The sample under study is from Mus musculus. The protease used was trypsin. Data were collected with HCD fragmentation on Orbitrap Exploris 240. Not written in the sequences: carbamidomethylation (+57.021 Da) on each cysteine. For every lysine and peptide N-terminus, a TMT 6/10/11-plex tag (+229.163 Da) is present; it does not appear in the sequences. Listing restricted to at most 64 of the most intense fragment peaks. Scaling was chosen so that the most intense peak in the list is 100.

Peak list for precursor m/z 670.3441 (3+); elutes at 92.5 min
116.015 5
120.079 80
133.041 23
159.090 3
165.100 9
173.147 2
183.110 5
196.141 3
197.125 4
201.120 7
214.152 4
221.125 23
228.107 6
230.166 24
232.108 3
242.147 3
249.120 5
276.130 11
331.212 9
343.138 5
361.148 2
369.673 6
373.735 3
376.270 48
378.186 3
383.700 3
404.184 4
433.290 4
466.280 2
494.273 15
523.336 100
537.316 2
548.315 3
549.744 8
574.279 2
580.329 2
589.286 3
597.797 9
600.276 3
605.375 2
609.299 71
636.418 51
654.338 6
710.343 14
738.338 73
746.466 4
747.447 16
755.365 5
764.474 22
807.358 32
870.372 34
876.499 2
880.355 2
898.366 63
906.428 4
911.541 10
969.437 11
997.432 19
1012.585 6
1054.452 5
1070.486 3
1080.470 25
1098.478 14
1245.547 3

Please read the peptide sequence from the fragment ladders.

Precursor m/z = 670.3441, charge = 3+, neutral mass = 2008.010 Da.

Reading from the C-terminal end, the y series starts at water plus a proton (19.018):
y1 376.270: +357.252 = K(+229.16)
y2 523.336: +147.066 = F
y3 636.418: +113.082 = L/I
y4 764.474: +128.056 = Q
y5 911.541: +147.067 = F
y6 1012.585: +101.044 = T
Difference between MH+ and the last y ion: 996.43 = an unread stretch

Starting from a proton (1.007), the b series reads from the N-terminus:
b1 331.212: +330.205 = T with the terminal +229.16
b2 494.273: +163.061 = Y
b3 609.299: +115.026 = D
b4 738.338: +129.039 = E
b5 898.366: +160.028 = C(+57.02)
b6 997.432: +99.066 = V
b7 1098.478: +101.046 = T
b8 1245.547: +147.069 = F

The matching peptide is TYDECVTFQLFK; 2008.038 Da is its calculated mass. The ladders do not distinguish L from I.

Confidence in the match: high
Explained peaks: {"F immonium": 120.079, "C(cam) immonium": 133.041, "int(VT-H2O)": 183.110, "int(VT)": 201.120, "int(QL-CO)": 214.152, "int(TF-CO)": 221.125, "tag ion": 230.166, "int(QL)": 242.147, "int(TF)": 249.120, "int(FQ)": 276.130, "b1": 331.212, "int(CVT-H2O)": 343.138, "int(CVT)": 361.148, "y1": 376.270, "a2": 466.280, "b2": 494.273, "y2": 523.336, "b3": 609.299, "y3": 636.418, "a4": 710.343, "b4": 738.338, "y4-H2O": 746.466, "y4-NH3": 747.447, "y4": 764.474, "a5": 870.372, "b5-H2O": 880.355, "b5": 898.366, "y5": 911.541, "a6": 969.437, "b6": 997.432, "y6": 1012.585, "a7": 1070.486, "b7-H2O": 1080.470, "b7": 1098.478, "b8": 1245.547}